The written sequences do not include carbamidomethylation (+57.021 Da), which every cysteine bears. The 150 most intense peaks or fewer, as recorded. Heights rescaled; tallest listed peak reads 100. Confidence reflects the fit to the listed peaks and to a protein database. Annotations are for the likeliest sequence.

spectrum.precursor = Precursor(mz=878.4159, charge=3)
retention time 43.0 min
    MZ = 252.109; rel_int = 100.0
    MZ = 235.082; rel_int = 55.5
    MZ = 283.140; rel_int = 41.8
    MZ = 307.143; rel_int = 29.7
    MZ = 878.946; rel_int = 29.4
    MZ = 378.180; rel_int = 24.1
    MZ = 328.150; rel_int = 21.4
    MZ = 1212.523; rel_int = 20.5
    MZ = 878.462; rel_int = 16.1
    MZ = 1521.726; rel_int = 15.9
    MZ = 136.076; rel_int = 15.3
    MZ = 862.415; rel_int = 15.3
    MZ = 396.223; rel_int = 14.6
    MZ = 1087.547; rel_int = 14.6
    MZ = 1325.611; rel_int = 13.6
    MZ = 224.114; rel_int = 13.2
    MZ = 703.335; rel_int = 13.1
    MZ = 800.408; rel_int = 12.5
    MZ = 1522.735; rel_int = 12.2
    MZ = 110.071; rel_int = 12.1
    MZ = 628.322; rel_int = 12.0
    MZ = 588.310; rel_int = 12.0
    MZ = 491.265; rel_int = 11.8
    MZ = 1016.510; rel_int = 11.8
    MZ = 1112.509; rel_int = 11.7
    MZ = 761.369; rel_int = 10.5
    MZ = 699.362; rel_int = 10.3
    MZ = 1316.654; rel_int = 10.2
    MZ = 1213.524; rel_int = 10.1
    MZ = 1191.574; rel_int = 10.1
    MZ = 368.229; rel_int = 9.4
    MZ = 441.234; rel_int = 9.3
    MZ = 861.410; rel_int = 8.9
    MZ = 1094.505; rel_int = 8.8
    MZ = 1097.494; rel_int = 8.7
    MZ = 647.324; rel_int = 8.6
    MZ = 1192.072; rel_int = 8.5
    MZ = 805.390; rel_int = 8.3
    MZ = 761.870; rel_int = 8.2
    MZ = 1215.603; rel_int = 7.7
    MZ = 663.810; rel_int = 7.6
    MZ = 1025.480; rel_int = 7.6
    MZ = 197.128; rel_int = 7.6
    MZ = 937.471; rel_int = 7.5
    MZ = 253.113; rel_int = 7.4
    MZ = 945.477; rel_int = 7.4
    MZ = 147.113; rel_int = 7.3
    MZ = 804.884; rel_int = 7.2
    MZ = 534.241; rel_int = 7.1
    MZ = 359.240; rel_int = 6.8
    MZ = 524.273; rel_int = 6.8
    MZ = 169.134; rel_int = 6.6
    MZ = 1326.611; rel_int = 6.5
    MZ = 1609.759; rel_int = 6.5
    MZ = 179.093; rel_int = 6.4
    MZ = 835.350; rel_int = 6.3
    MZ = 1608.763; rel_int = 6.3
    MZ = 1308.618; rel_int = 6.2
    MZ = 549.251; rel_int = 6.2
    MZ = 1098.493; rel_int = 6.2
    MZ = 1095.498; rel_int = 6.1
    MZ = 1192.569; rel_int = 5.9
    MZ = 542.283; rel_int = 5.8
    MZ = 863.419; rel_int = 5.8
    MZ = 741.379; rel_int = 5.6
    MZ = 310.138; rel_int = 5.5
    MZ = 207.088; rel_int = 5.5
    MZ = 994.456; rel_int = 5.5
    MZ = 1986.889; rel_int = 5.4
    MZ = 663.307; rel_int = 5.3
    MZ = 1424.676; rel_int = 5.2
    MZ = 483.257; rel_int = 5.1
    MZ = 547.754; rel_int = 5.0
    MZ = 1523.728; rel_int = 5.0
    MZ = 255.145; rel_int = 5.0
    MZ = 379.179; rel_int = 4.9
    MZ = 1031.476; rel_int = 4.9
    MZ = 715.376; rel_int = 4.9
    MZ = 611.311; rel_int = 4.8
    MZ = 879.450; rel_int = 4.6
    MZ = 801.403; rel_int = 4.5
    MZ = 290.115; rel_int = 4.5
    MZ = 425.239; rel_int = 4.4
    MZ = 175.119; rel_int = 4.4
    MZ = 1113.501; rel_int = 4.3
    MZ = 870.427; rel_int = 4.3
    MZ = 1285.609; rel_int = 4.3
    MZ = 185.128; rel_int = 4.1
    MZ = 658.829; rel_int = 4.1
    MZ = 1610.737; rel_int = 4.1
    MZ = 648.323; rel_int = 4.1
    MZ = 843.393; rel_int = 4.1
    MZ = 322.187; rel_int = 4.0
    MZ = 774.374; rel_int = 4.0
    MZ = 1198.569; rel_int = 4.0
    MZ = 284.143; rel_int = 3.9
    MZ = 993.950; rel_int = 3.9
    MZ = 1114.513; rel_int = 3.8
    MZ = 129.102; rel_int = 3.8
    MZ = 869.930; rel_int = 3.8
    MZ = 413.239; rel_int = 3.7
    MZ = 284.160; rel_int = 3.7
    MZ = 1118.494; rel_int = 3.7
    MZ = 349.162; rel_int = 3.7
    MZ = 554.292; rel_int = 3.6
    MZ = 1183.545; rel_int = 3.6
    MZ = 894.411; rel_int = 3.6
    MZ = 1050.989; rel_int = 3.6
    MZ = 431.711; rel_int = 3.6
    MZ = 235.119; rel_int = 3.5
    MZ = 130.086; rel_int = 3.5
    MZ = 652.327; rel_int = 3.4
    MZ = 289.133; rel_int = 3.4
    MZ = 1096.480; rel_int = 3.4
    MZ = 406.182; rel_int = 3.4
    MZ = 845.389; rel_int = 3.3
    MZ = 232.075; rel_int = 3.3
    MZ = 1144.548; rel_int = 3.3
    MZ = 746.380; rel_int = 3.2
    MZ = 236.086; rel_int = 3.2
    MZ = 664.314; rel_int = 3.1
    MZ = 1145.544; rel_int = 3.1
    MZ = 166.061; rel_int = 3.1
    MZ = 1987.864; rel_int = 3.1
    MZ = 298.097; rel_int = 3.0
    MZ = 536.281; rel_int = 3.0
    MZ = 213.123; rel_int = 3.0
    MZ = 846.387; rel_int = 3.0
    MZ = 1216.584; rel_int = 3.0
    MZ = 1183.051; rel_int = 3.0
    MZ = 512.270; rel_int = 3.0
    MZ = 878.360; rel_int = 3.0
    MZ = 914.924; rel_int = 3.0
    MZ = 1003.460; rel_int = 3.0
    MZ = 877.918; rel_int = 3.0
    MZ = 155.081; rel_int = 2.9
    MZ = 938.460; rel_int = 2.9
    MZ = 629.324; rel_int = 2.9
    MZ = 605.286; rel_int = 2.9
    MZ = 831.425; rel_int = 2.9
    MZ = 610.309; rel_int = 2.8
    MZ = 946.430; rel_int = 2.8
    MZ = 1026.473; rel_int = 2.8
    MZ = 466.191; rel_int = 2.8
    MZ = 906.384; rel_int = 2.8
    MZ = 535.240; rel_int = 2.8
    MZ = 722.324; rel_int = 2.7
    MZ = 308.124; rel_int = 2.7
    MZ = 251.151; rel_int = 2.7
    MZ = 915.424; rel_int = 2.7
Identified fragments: 147.11 is y1; 307.14 is y2; 378.18 is y3; 491.27 is y4; 628.32 is y5; 699.36 is y6; 800.41 is y7; 937.47 is y8; 1097.49 is y9; 549.25 is y9++; 1212.52 is y10; 1325.61 is y11; 663.31 is y11++; 1424.68 is y12; 1521.73 is y13; 761.37 is y13++; 1608.76 is y14; 804.88 is y14++; 914.92 is y16++; 1191.57 is y22++; 252.11 is b2; 349.16 is b3; 406.18 is b4; 534.24 is b5; 647.32 is b6; 805.39 is b8; 862.42 is b9; 431.71 is b9++; 1025.48 is b10; 1112.51 is b11; 605.29 is b12++; 1003.46 is b19++; 129.10 is y1-H2O; 130.09 is y1-NH3; 289.13 is y2-H2O; 290.12 is y2-NH3; 1183.05 is y22-NH3++; 235.08 is b2-NH3; 845.39 is b9-NH3; 1094.51 is b11-H2O; 547.75 is b11-H2O++; 994.46 is b19-H2O++; 224.11 is a2; 155.08 is int. PG; 169.13 is int. PV-CO; 185.13 is int. IA; 197.13 is int. PV; 232.08 is int. AC; 235.12 is int. HP; 251.15 is int. HI; 283.14 is int. PGQ; 284.16 is int. SPV; 298.10 is int. CH; 308.12 is int. GYS; 322.19 is int. AHI; 396.22 is int. PGQI; 425.24 is int. PVID; 483.26 is int. PGQIS; 554.29 is int. PGQISA; 722.32 is int. PVIDCH; 110.07 is H immonium; 136.08 is Y immonium; 236.09 is b2-NH3 M+1; 253.11 is b2 M+1; 284.14 is int. PGQ M+1; 535.24 is b5 M+1; 629.32 is y5 M+1; 648.32 is b6 M+1; 663.81 is y11++ M+1; 664.31 is y11++ M+2; 761.87 is y13++ M+1; 846.39 is b9-NH3 M+1; 863.42 is b9 M+1; 915.42 is y16++ M+1; 1098.49 is y9 M+1; 1183.55 is y22-NH3++ M+1; 1192.07 is y22++ M+1; 1192.57 is y22++ M+2; 1213.52 is y10 M+1; 1326.61 is y11 M+1; 1522.74 is y13 M+1; 1523.73 is y13 M+2; 1609.76 is y14 M+1
Suggested sequence: NHPGQISAGYSPVIDCHTAHIACK
Certainty: 0.99
Runners-up: none found
Modified residues: only the fixed ones; Calculated mass: 2632.2275 Da; Precursor error: -0.6 ppm; Explained intensity: 66%; Protein: Elongation factor 1-alpha 2 (EEF1A2, Q05639); Species: Homo sapiens; Neutral mass: 2632.226 Da; Order taken from the database: N1-H2, S7-A8

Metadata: organism=Homo sapiens. Frag. method: HCD.